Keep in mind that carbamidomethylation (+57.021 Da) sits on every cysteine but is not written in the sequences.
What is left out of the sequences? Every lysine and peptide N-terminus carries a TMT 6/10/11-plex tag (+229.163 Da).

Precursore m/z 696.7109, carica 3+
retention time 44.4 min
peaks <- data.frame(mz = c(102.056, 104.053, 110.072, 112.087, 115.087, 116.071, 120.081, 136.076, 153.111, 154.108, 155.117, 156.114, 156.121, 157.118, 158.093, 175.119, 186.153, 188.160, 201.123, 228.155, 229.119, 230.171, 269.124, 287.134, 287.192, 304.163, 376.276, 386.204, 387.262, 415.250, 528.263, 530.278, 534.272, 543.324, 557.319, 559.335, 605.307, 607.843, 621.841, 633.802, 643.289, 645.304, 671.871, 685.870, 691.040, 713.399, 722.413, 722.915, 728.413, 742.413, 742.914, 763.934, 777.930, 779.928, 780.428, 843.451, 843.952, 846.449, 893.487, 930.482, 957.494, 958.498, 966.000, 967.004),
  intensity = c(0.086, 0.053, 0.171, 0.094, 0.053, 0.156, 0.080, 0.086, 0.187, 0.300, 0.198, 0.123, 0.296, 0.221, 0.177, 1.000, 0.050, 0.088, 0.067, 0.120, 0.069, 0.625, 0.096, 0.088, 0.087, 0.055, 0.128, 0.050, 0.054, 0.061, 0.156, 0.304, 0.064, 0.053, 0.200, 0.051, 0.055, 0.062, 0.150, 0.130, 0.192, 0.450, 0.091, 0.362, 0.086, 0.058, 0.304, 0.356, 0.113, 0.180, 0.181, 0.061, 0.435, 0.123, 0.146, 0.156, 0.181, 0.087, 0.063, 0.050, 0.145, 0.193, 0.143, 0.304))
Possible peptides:
1. GQDDLKE(-18.01)QLAM(+15.99)VER: likely
Neutral mass: 2087.111 Da
Annotation: immonium E = 102.056 | immonium M = 104.053 | immonium R-NH3 = 112.087 | y(1)-NH3 = 158.093 | y(1) = 175.119 | whole tag = 230.171 | y(2)-NH3 = 287.134 | b(1) = 287.192 | y(2) = 304.163 | y(3)-NH3 = 386.204 | b(2) = 415.250 | b(3) = 530.278 | b(4) = 645.304 | p-NH3 3+ = 691.040 | y(10) 2+ = 722.413 | y(10) 2+ 13C = 722.915 | y(11) 2+ = 779.928 | y(11) 2+ 13C = 780.428 | b(11) 2+ = 843.451 | b(11) 2+ 13C = 843.952

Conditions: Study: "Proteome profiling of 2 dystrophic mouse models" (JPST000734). The sample under study is from Mus musculus. Sample conditions: strain: C57BL/6 background; material: tibialis anterior muscle; health: mixed: healthy and Duchenne muscular dystrophy models; multiplexed genotypes: wild type, mdx, mdx52 (3 mice each); fraction: IEF fraction 36. Proteins were subjected to digestion with trypsin. Data were collected with HCD fragmentation on Q Exactive.